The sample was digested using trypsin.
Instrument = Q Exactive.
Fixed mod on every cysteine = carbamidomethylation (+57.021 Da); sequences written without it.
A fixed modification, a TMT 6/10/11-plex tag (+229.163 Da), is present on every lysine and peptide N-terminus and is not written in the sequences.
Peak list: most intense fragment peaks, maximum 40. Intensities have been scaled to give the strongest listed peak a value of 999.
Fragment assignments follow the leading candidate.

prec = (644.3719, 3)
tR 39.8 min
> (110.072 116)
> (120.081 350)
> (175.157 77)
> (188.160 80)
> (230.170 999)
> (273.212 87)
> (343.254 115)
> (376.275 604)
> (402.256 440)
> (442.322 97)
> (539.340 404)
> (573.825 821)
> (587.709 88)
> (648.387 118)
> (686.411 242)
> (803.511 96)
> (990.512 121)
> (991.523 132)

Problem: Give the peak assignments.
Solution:
- y1 +K, 376.275
- y2 +Y, 539.340
- y3 +F, 686.411
- b3 +TKD, 803.511
- b3++, 402.256
- b6++ +VED, 573.825
- Imm-F, 120.081
- tag ion, 230.170

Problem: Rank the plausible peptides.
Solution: TKDVEDVFYK, probability 0.99